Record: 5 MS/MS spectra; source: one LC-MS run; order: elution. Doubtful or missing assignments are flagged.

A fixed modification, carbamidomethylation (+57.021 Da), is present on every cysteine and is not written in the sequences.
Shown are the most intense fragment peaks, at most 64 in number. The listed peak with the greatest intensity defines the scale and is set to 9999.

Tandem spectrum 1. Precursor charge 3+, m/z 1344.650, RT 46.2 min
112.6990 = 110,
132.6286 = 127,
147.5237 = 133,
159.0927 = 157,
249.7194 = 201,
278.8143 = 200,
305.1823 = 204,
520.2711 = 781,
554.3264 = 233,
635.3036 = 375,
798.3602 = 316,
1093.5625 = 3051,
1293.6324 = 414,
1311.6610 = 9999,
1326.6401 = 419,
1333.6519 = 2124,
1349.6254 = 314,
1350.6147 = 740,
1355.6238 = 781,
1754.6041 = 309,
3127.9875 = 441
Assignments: 305.18 [y3 +TGK] | 520.27 [y5 +NT] | 635.30 [y6 +D] | 798.36 [y7 +Y] | 1311.66 [y11] | 1293.63 [y11-H2O] | 159.09 [W immonium]
Peptide matches: {"GVREGDVQLNFDMPFIFAEVNADRITWLYDNTTGK": "weak, 60%", "another sequence or form": "weak, 40%"}
Precursor neutral mass: 4030.928 Da

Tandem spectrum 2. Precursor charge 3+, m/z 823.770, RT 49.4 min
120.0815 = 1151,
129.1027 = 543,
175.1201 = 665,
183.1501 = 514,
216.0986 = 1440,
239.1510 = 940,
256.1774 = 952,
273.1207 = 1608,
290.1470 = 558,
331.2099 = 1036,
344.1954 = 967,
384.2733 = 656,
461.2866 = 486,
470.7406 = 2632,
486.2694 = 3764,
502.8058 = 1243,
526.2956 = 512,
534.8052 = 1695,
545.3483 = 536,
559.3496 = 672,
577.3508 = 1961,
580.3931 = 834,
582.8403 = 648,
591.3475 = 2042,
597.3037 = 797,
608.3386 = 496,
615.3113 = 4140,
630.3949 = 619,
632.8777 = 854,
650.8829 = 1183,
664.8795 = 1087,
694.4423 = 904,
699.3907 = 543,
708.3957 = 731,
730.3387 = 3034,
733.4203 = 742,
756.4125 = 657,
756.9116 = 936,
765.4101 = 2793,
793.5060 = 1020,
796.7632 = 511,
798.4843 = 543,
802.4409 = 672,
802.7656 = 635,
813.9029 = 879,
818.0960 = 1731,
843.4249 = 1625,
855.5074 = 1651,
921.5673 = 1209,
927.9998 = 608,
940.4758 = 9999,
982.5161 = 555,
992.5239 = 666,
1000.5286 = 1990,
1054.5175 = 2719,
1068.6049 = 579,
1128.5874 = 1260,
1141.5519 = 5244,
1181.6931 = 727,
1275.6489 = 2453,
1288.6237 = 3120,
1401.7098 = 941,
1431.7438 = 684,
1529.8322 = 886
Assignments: 290.15 [y2 +RD] | 486.27 [y4 +PV] | 615.31 [y5 +E] | 730.34 [y6 +D] | 843.42 [y7 +L] | 940.48 [y8 +P] | 470.74 [y8++] | 1054.52 [y9 +N] | 1141.55 [y10 +S] | 1288.62 [y11 +F] | 1401.71 [y12 +L] | 256.18 [b2 +VR] | 384.27 [b3 +K] | 580.39 [b5 +PV] | 694.44 [b6 +N] | 793.51 [b7 +V] | 921.57 [b8 +Q] | 461.29 [b8++] | 1068.60 [b9 +M[Oxidation]] | 534.81 [b9++] | 1181.69 [b10 +L] | 591.35 [b10++] | 664.88 [b11++ +F] | 708.40 [b12++ +S] | 1529.83 [b13 +N] | 928.00 [b16++ +PLD] | 992.52 [b17++ +E] | 273.12 [y2-NH3] | 597.30 [y5-H2O] | 239.15 [b2-NH3] | 526.30 [b9-NH3++] | 699.39 [b12-H2O++] | 756.41 [b13-H2O++] | 756.91 [b13-NH3++] | 802.44 [parent-CH4SO+++] | 818.10 [parent-NH3+++] | 120.08 [F immonium]
Peptide matches: {"VRKPVNVQM[Oxidation]LFSNPLDEPVRD": "very strong, 99%"}
Formula: C108H177N31O33S; Protein: Protein-glutamine gamma-glutamyltransferase E (TGM3, Q08188); Species: Homo sapiens; Precursor neutral mass: 2468.288 Da

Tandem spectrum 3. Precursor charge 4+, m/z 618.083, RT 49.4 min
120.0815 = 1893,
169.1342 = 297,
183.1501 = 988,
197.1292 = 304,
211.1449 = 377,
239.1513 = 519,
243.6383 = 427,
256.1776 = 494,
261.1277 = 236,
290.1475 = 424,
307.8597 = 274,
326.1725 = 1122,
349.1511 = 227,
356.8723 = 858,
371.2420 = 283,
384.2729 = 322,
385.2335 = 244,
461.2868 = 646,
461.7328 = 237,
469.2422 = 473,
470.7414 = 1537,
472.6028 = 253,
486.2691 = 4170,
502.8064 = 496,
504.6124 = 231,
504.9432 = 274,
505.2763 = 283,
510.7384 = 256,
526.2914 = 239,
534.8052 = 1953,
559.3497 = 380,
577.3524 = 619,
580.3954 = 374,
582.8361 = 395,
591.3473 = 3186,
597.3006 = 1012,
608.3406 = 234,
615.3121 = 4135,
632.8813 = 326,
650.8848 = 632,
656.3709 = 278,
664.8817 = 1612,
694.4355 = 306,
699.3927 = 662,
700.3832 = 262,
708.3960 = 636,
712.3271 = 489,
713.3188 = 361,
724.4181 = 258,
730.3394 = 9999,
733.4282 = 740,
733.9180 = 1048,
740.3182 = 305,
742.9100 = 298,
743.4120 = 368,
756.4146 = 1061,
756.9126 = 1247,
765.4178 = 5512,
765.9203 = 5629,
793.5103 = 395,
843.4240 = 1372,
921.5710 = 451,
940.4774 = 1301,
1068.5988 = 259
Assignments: 290.15 [y2 +RD] | 486.27 [y4 +PV] | 243.64 [y4++] | 615.31 [y5 +E] | 730.34 [y6 +D] | 843.42 [y7 +L] | 940.48 [y8 +P] | 470.74 [y8++] | 256.18 [b2 +VR] | 384.27 [b3 +K] | 580.40 [b5 +PV] | 694.44 [b6 +N] | 793.51 [b7 +V] | 921.57 [b8 +Q] | 461.29 [b8++] | 307.86 [b8+++] | 1068.60 [b9 +M[Oxidation]] | 534.81 [b9++] | 356.87 [b9+++] | 591.35 [b10++ +L] | 664.88 [b11++ +F] | 708.40 [b12++ +S] | 472.60 [b12+++] | 765.42 [b13++ +N] | 469.24 [y4-NH3] | 597.30 [y5-H2O] | 712.33 [y6-H2O] | 713.32 [y6-NH3] | 461.73 [y8-H2O++] | 239.15 [b2-NH3] | 526.29 [b9-NH3++] | 582.84 [b10-NH3++] | 656.37 [b11-NH3++] | 699.39 [b12-H2O++] | 756.41 [b13-H2O++] | 756.91 [b13-NH3++] | 169.13 [int PV-CO] | 183.15 [int PL-CO] | 197.13 [int PV] | 211.14 [int PL] | 261.13 [int M[Oxidation]L] | 326.17 [int PLD] | 349.15 [int FSN] | 120.08 [F immonium] | 765.92 [b13++ M+1]
Peptide matches: {"VRKPVNVQM[Oxidation]LFSNPLDEPVRD": "very strong, 99%"}
Formula: C108H177N31O33S; Protein: Protein-glutamine gamma-glutamyltransferase E (TGM3, Q08188); Species: Homo sapiens; Precursor neutral mass: 2468.303 Da

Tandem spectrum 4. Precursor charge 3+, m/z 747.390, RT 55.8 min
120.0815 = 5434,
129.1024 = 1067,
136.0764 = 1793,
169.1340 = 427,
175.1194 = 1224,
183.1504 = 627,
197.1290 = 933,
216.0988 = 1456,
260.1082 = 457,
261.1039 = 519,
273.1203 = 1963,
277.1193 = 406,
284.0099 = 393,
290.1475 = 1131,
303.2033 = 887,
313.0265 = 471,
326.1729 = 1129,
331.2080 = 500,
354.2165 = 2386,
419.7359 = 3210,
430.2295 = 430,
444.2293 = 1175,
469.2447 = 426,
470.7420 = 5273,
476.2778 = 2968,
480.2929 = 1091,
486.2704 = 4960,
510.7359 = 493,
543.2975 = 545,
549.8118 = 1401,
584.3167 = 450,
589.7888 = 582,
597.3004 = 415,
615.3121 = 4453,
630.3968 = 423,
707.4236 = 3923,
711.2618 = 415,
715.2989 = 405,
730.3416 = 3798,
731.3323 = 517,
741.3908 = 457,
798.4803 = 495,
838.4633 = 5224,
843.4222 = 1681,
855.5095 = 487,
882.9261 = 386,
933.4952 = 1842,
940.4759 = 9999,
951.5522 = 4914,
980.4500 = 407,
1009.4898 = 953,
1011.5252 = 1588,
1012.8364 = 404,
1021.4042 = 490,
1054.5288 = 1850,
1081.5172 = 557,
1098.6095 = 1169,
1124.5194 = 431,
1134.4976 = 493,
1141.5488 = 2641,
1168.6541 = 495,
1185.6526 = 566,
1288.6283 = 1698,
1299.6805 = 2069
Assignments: 290.15 [y2 +RD] | 486.27 [y4 +PV] | 615.31 [y5 +E] | 730.34 [y6 +D] | 843.42 [y7 +L] | 940.48 [y8 +P] | 470.74 [y8++] | 1054.53 [y9 +N] | 1141.55 [y10 +S] | 1288.63 [y11 +F] | 273.12 [y2-NH3] | 469.24 [y4-NH3] | 597.30 [y5-H2O] | 1124.52 [y10-NH3] | 741.39 [parent-H2O+++] | 169.13 [int PV-CO] | 197.13 [int PV] | 260.11 [int QM] | 326.17 [int PLD] | 120.08 [F immonium]
Peptide matches: {"[Acetyl]-KPVNVQMLFSNPLDEPVRD": "very strong, 99%"}
Formula: C99H158N26O31S; Protein: Protein-glutamine gamma-glutamyltransferase E (TGM3, Q08188); Species: Homo sapiens; Precursor neutral mass: 2239.148 Da

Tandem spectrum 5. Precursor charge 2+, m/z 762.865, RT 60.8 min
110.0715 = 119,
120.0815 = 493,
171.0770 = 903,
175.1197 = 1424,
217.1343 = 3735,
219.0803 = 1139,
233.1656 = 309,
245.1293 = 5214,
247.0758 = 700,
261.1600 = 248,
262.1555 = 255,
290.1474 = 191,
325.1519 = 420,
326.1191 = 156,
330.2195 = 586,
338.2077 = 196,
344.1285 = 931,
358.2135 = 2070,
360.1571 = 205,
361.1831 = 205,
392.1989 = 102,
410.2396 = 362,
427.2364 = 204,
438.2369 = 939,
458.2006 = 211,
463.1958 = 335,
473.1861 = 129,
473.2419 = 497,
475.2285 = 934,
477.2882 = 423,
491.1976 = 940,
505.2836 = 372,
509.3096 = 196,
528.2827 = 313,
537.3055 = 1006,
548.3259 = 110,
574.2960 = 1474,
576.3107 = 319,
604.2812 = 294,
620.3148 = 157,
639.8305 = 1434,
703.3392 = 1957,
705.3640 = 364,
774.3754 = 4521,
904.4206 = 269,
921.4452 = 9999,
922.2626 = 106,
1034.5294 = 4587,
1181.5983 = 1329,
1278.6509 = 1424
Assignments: 175.12 [y1 +R] | 290.15 [y2 +D] | 361.18 [y3 +A] | 475.23 [y4 +N] | 574.30 [y5 +V] | 703.34 [y6 +E] | 774.38 [y7 +A] | 921.45 [y8 +F] | 1034.53 [y9 +I] | 1181.60 [y10 +F] | 1278.65 [y11 +P] | 639.83 [y11++] | 247.08 [b2 +DM] | 344.13 [b3 +P] | 491.20 [b4 +F] | 604.28 [b5 +I] | 458.20 [y4-NH3] | 904.42 [y8-NH3] | 326.12 [b3-H2O] | 473.19 [b4-H2O] | 219.08 [a2] | 217.13 [int PF-CO] | 233.17 [int FI-CO] | 245.13 [int PF] | 261.16 [int FI] | 358.21 [int PFI] | 505.28 [int PFIF] | 705.36 [int PFIFAE] | 120.08 [F immonium]
Peptide matches: {"DMPFIFAEVNADR": "very strong, 99%"}
Formula: C68H101N17O21S; Protein: Protein-glutamine gamma-glutamyltransferase E (TGM3, Q08188); Species: Homo sapiens; Precursor neutral mass: 1523.715 Da

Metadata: Sample from Homo sapiens. Fragmented by HCD.